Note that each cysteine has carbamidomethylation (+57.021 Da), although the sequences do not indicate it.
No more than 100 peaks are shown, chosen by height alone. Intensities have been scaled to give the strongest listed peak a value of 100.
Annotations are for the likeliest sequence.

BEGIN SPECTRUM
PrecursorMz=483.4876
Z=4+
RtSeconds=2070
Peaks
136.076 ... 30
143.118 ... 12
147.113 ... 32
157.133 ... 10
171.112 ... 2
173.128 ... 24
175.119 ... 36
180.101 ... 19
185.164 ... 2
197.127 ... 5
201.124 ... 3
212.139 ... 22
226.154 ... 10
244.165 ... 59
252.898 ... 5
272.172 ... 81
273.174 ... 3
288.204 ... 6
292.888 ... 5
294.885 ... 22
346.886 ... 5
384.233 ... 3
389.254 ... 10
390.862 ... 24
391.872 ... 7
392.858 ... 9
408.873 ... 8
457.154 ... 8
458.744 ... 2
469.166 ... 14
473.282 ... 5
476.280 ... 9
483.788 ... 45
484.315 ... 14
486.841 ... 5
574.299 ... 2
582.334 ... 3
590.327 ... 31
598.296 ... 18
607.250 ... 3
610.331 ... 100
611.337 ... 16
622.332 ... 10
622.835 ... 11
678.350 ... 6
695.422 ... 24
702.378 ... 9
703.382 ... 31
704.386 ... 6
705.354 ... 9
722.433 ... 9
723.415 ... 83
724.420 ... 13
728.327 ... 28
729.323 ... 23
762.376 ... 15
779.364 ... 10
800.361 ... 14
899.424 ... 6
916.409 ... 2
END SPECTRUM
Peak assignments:
| m/z | ion |
|---|---|
| 147.113 | y1 +K |
| 389.254 | y4 +GGK |
| 476.280 | y5 +S |
| 590.327 | y7 +GG |
| 705.354 | y8 +D |
| 762.376 | y9 +G |
| 171.112 | b2 +VA |
| 899.424 | b8 |
| 728.327 | b15++ |
| 800.361 | b17++ +SG |
| 916.409 | y11-NH3 |
| 143.118 | a2 |
Sequence: VAFIHSEDVGNGDGGSGGKK
Confidence: 0.90
Mods: none
Theoretical neutral mass: 1929.9181 Da
Precursor error: +1.7 ppm
Matched intensity: 17%
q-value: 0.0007
Precursor neutral mass: 1929.921 Da
Order not shown by the fragments: V1-A2, F3-D8, V9-N11, G18-K19

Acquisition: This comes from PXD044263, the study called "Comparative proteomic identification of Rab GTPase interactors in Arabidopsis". The analysed material came from Arabidopsis thaliana. The sample: strain: Col-0; material: roots; treatment: naphthyl acetic acid; dose: 5 µM; time: 3 days after treatment (17 days growth); medium: 0.3x Murashige and Skoog, 1% sucrose, liquid; extract: anti-GFP co-immunoprecipitation of crosslinked microsomes. Peptides were generated by digestion with trypsin. What were the spectra measured on? Q Exactive.